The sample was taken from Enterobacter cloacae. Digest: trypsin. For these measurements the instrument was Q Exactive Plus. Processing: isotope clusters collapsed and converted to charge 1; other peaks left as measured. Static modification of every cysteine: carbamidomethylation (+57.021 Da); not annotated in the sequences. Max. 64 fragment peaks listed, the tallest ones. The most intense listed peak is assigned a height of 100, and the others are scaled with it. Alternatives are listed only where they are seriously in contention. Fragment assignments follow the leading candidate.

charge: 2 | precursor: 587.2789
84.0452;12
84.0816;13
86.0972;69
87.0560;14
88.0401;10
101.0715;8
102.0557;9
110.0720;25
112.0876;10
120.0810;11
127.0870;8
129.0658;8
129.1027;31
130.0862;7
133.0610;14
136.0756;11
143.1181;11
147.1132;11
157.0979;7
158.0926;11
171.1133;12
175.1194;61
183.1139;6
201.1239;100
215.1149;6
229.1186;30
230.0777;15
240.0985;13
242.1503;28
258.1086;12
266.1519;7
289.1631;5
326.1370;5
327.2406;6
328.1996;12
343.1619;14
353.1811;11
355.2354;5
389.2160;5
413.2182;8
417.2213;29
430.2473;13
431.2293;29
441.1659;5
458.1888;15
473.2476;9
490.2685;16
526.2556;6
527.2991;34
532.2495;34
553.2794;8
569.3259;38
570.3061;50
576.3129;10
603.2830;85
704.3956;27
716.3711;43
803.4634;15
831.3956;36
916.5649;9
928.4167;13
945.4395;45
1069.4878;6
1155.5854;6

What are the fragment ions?
y1 +R 175.1194, y2 +N 289.1631, y3 +Q 417.2213, y4 +D 532.2495, y5 +A 603.2830, y6 +L 716.3711, y7 +D 831.3956, y8 +N 945.4395, b2 +DL 229.1186, b3 +N 343.1619, b4 +D 458.1888, y1-NH3 158.0926, y8-NH3 928.4167, b3-NH3 326.1370, b4-NH3 441.1659, a1 88.0401, a2 201.1239, int(ND) 230.0777, immonium Q-NH3 84.0452, immonium L/I 86.0972, immonium N 87.0560, immonium Q 101.0715, immonium R-NH3 112.0876

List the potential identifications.
DLNDLADQNR
Confidence: confident
Alternative assignments: n/a